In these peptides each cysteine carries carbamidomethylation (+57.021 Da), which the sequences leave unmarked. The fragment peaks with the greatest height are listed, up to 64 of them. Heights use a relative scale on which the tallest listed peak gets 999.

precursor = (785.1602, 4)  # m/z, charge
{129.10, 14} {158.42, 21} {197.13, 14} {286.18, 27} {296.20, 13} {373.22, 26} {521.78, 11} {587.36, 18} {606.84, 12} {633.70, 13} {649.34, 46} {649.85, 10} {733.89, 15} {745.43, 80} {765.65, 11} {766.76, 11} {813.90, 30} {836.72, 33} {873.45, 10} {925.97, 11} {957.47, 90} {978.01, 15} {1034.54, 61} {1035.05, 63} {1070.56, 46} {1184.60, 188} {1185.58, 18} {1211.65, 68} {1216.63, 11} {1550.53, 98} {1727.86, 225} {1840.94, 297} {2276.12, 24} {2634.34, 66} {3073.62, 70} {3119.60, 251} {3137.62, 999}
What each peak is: 587.36 y5; 745.43 y7 +SA; 373.22 y7^2; 1216.63 y13; 733.89 y15^2 +HL; 1727.86 y17 +TC; 1840.94 y18 +I; 1034.54 y20^2 +NI; 957.47 b8; 1070.56 b9 +L; 1184.60 b10 +N; 649.34 b11^2 +I; 129.10 y1-H2O; 197.13 b2-CH4SO; 2276.12 b21-H2O; 3137.62 p
Plausible peptides:
1. M(ox)LNKPVEELNIITCHLGNGGSVSAIRNGK (prob. 90%)
Modified residues: oxidation on M1
Elemental formula: C132H225N41O43S2
Error: -0.1 ppm
Share of listed intensity explained: 71%
Organism: Escherichia coli
Stretches of unproven order: M1-E8, T13-C14, H15-L16, G17-V22, S23-A24, I25-K29

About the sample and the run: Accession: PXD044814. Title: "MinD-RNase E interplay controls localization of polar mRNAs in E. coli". The sample analysed here came from Escherichia coli. Sample conditions: strain: chi1488 (minicell-producing); material: minicells (cell poles); extract: anti-GFP pull-down of MS2-GFP-bound RNA, on-bead tryptic digest. Digestion: trypsin. Instrument for these spectra: Q Exactive Plus. Where isotope peaks gave a fragment's charge, it was converted to its singly charged m/z.